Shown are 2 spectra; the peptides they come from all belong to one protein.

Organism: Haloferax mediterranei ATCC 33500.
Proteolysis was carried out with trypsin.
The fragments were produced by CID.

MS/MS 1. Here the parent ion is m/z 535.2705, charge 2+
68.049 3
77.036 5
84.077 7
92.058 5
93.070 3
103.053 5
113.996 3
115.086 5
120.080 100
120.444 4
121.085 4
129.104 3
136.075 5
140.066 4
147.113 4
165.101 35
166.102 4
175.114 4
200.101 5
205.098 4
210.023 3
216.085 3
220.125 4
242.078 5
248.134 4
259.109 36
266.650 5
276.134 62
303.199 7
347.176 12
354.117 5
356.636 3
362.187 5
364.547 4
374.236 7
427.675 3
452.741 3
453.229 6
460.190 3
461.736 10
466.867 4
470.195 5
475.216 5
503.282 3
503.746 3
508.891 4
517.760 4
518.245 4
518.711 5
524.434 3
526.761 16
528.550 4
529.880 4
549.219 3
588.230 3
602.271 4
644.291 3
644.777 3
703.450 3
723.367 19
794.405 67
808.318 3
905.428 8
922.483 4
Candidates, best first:
1. FQAGYEAGVK - very strong, 99%
What each peak is:
| m/z | ion |
|---|---|
| 120.080 | imm F |
| 121.085 | imm F M+1 |
| 136.075 | imm Y |
| 147.113 | y(1) |
| 200.101 | internal QA |
| 259.109 | b(2)-17 |
| 276.134 | b(2) |
| 303.199 | y(3) |
| 347.176 | b(3) |
| 362.187 | y(7)^2 |
| 374.236 | y(4) |
| 461.736 | y(9)^2 |
| 503.282 | y(5) |
| 526.761 | prec-17^2 |
| 723.367 | y(7) |
| 794.405 | y(8) |

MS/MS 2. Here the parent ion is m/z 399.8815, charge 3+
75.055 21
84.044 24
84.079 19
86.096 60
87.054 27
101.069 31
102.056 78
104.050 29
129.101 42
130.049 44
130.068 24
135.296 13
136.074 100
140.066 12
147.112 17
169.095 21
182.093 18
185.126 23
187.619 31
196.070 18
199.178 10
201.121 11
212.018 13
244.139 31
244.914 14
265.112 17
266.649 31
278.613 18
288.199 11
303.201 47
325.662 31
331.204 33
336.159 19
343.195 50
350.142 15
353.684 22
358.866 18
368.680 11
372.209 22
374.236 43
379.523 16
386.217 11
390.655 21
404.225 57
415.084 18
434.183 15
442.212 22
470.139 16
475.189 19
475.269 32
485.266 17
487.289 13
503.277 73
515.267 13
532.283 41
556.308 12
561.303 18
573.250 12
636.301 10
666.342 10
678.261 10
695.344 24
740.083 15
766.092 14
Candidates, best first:
1. KFQAGYEAGVK - very strong, 99%
What each peak is:
| m/z | ion |
|---|---|
| 84.044 | imm E-18 |
| 84.079 | imm K-17 |
| 101.069 | imm Q |
| 102.056 | imm E |
| 129.101 | y(1)-18 |
| 136.074 | imm Y |
| 147.112 | y(1) |
| 187.619 | y(4)^2 |
| 266.649 | b(5)^2 |
| 303.201 | y(3) |
| 374.236 | y(4) |
| 386.217 | b(3)-18 |
| 404.225 | b(3) |
| 475.269 | b(4) |
| 485.266 | y(5)-18 |
| 503.277 | y(5) |
| 532.283 | b(5) |
| 666.342 | y(6) |
| 695.344 | b(6) |

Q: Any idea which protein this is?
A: ABC transporter (HFX_1477, I3R4M5).

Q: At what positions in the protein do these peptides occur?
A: KFQAGYEAGVK (209-219), FQAGYEAGVK (210-219).

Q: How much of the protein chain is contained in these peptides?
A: Covered: 11 of 374 residues = 3%.